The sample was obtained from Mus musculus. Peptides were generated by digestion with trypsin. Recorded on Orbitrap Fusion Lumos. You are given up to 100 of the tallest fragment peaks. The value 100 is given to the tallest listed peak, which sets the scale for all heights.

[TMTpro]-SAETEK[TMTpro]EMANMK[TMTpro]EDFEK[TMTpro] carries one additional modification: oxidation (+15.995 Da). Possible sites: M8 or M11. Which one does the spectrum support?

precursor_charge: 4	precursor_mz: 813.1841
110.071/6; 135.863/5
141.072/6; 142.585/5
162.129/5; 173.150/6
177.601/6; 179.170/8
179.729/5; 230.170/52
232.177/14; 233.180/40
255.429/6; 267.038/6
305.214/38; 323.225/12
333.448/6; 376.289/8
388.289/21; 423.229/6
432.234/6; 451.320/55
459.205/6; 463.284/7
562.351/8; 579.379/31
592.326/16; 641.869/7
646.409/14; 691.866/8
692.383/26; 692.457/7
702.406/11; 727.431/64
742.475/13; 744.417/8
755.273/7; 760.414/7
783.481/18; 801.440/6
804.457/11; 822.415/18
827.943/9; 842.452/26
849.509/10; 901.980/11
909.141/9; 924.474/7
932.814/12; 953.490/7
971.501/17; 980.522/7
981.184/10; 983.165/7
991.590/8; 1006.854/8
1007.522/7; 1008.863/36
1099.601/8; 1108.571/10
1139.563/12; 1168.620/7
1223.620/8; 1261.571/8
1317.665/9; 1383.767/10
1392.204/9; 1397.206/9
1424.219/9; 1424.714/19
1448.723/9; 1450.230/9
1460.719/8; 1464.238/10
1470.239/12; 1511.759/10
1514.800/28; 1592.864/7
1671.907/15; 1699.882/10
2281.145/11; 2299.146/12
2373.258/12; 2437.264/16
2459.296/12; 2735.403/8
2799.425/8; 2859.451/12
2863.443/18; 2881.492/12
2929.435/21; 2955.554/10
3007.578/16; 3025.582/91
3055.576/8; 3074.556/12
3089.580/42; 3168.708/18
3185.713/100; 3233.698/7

Answer: M11 ([TMTpro]-SAETEK[TMTpro]EMANM[Oxidation]K[TMTpro]EDFEK[TMTpro]). Ion(s) b8+ at 1514.800 and b10+ at 1699.882: match for M11, no match for M8.

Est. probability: 95%
Assigned peaks: 451.32 -> y1+ | 727.43 -> y3+ | 842.45 -> y4+ | 971.50 -> y5+ | 702.41 -> y6++ | 953.49 -> y16+++ | 463.28 -> b2+ | 592.33 -> b3+ | 822.42 -> b5+ | 1383.77 -> b7+ | 692.38 -> b7++ | 1514.80 -> b8+ | 1699.88 -> b10+ | 760.41 -> b12+++ | 2799.43 -> b16+ | 562.35 -> y2-H2O+ | 2459.30 -> b14-CH4SO+ | 2735.40 -> b16-CH4SO+ | 305.21 -> tag ion